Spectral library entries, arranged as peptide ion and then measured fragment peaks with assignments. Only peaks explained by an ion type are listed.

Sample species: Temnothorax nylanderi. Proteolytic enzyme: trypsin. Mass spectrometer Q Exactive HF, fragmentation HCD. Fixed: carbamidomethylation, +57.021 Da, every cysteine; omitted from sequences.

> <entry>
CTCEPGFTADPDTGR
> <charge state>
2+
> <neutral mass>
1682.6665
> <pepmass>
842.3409
"m/z","I","label"
"302.150","9","int PGF"
"333.189","22","y3"
"545.269","100","y5"
"567.267","35","y11++"
"589.261","11","int PGFTAD"
"660.299","16","y6"
"731.338","20","y7"
"832.383","36","y8"
"979.447","12","y9"
"1036.463","15","y10"
"1133.529","68","y11"
$$$$
Assignment confidence: 0.99

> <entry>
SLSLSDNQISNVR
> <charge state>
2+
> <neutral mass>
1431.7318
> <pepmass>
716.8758
"m/z","I","label"
"173.129","98","a2"
"175.119","58","y1"
"201.123","55","b2"
"270.146","35","b3-H2O"
"288.156","30","b3"
"475.264","35","y4"
"830.445","37","y7"
"945.473","28","y8"
"1032.506","100","y9"
"1232.627","46","y11"
$$$$
Assignment confidence: 0.99

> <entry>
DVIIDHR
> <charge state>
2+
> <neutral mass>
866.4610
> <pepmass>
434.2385
"m/z","I","label"
"110.072","16","Imm-H"
"175.119","21","y1"
"187.108","100","a2"
"215.103","34","b2"
"312.179","91","y2"
"327.193","11","y5++"
"427.206","24","y3"
"540.293","34","y4"
"653.374","37","y5"
$$$$
Assignment confidence: 0.99

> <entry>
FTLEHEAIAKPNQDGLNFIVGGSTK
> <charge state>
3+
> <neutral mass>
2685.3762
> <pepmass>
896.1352
"m/z","I","label"
"200.139","32","int AK"
"221.129","23","a2"
"231.114","27","b2-H2O"
"248.162","21","y2"
"249.124","25","b2"
"267.110","40","int EH"
"344.196","35","b3-H2O"
"449.237","100","y5"
"455.187","24","int PNQD"
"548.305","70","y6"
"628.312","28","b5"
"661.390","27","y7"
"757.351","48","b6"
"765.385","19","y15-NH3++"
"773.894","52","y15++"
"808.456","25","y8"
"828.387","63","b7"
"890.461","32","precursor-NH3+++"
"922.508","37","y9"
"941.473","63","b8"
"965.513","36","y19++"
"1012.509","66","b9"
"1030.048","26","y20++"
"1092.608","48","y11"
"1098.591","31","y21++"
"1140.605","19","b10"
"1207.629","33","y12"
"1546.790","73","y15"
$$$$
Assignment confidence: 0.99